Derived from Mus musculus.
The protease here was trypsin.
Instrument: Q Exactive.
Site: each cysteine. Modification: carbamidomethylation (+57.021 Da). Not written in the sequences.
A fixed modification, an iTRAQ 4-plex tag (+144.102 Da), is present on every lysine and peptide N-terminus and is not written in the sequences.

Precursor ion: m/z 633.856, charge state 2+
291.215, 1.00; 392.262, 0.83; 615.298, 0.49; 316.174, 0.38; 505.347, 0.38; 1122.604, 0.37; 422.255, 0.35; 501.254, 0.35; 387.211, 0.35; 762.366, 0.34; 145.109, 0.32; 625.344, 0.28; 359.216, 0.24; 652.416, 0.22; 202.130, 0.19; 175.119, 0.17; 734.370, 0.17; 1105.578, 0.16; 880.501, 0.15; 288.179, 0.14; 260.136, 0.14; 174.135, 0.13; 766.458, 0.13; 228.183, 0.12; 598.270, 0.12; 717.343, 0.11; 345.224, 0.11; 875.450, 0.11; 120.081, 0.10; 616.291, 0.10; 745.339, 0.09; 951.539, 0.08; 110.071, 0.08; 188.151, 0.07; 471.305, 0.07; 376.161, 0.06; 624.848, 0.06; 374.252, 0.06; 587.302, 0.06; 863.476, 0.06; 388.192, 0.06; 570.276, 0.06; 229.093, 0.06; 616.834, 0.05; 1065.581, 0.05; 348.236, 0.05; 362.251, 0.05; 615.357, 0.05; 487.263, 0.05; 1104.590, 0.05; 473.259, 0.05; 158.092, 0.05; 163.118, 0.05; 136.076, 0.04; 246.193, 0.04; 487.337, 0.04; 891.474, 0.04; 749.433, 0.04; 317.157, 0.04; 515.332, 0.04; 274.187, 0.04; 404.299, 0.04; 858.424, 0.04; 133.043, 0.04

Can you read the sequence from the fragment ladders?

Since the precursor at m/z 633.856 has charge 2+, its neutral mass is 1265.697 Da.

y ions, from the C-terminus, starting at water plus a proton (19.018):
y1 291.215: +272.197 = K(+144.10)
y2 392.262: +101.047 = T
y3 505.347: +113.085 = L/I
y4 652.416: +147.069 = F
y5 766.458: +114.042 = N
y6 880.501: +114.043 = N
y7 951.539: +71.038 = A
y8 1065.581: +114.042 = N
Last y -> MH+ (whole peptide): 201.12 = G with the terminal +144.10

Series: b; read from: N-terminus; start: a proton (1.007):
b1 202.130: +201.123 = G with the terminal +144.10
b2 316.174: +114.044 = N
b3 387.211: +71.037 = A
b4 501.254: +114.043 = N
b5 615.298: +114.044 = N
b6 762.366: +147.068 = F
b7 875.450: +113.084 = L/I
MH+ minus water minus the last b ion: 373.24 = a gap that fits K(+144.10) + T (order open)

The spectrum is assigned to GNANNFLTK, calculated mass 1265.697 Da. Telling L from I takes more than these masses.

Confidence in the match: confident
Fragment annotation: 291.22: y1 | 392.26: y2 | 505.35: y3 | 652.42: y4 | 766.46: y5 | 880.50: y6 | 951.54: y7 | 1065.58: y8 | 202.13: b1 | 316.17: b2 | 387.21: b3 | 501.25: b4 | 615.30: b5 | 762.37: b6 | 875.45: b7 | 274.19: y1-NH3 | 374.25: y2-H2O | 487.34: y3-H2O | 749.43: y5-NH3 | 863.48: y6-NH3 | 598.27: b5-NH3 | 745.34: b6-NH3 | 858.42: b7-NH3 | 174.14: a1 | 288.18: a2 | 359.22: a3 | 473.26: a4 | 587.30: a5 | 734.37: a6 | 624.85: precursor-H2O(2+) | 625.34: precursor-NH3(2+) | 229.09: int NN | 376.16: int NNF | 120.08: imm F | 145.11: cleaved tag